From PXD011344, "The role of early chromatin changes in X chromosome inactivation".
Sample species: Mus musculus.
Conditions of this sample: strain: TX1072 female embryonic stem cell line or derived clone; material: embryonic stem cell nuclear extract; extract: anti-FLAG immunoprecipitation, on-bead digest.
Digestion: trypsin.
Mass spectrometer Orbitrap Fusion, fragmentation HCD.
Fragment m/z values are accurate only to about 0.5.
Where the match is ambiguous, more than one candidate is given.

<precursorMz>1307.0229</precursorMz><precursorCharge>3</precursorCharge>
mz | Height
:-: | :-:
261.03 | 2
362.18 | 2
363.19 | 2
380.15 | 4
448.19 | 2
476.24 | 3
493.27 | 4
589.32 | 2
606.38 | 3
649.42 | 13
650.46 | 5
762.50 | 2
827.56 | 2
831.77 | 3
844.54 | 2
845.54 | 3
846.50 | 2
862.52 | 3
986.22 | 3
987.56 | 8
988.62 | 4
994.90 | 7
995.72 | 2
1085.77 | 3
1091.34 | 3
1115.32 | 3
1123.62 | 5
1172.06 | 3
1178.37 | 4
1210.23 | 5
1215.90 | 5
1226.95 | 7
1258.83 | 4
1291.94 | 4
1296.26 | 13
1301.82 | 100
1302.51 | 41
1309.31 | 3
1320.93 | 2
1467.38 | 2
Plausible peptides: {"QNHILKQPALGHPGQRPDKEPNLAYEPQLPYIEK": "90%"}
Formula: C177H276N50O51
Mass error: -1.8 ppm
Matched intensity: 23%
Bond coverage: 8 of 33
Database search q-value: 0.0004
Source protein: Tight junction protein 1 (Tjp1, P39447)
Order not fixed by the main ion series: Q1-H3, K6-Q7, P8-H12, P13-E26, P27-Q28, P30-K34
Peak annotations: {"y5": 649.42, "y8": 987.56, "y5 isotope": 650.46, "b3": 380.15, "y8 isotope": 988.62, "b4": 493.27, "y22 2+": 1291.94, "b5": 606.38, "b7-NH3": 845.54, "b7": 862.52, "b4-NH3": 476.24, "b5-NH3": 589.32, "b3-NH3": 363.19, "y6": 762.50, "b7-H2O": 844.54, "b3-H2O": 362.18, "b7-NH3 isotope": 846.50}